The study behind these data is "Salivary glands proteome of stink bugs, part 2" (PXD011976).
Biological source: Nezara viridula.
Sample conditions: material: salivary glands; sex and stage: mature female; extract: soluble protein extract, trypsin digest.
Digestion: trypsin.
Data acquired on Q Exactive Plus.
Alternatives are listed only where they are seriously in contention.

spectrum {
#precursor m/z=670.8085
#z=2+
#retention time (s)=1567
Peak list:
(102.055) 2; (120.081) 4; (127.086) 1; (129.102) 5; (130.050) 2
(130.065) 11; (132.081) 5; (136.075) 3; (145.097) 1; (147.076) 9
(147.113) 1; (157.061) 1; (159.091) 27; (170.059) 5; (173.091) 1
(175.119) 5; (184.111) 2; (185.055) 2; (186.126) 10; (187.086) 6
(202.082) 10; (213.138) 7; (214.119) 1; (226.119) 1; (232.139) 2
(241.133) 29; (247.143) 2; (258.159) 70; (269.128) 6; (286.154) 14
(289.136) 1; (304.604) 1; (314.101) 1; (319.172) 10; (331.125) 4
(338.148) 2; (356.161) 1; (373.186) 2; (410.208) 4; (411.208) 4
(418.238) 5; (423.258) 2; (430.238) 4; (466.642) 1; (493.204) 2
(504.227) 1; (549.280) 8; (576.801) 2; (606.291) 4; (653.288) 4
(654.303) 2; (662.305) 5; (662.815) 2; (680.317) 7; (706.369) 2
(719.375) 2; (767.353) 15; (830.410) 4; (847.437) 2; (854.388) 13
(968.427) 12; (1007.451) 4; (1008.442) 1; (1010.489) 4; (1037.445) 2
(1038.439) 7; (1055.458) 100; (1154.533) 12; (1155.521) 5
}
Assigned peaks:
* 175.119 = y(1)
* 232.139 = y(2)
* 319.172 = y(3)
* 418.238 = y(4)
* 549.280 = y(5)
* 680.317 = y(6)
* 767.353 = y(7)
* 854.388 = y(8)
* 968.427 = y(9)
* 1055.458 = y(10)
* 1154.533 = y(11)
* 286.154 = b(2)
* 373.186 = b(3)
* 1037.445 = y(10)-H2O
* 1038.439 = y(10)-NH3
* 258.159 = a(2)
* 202.082 = SN internal
* 159.091 = imm W
Candidates:
  WVSNSSMMVSGR (0.99)
Mods: none; Chemical formula: C55H89N17O18S2; Theoretical neutral mass: 1339.6013 Da; Precursor error: +0.9 ppm; Share of listed intensity explained: 63%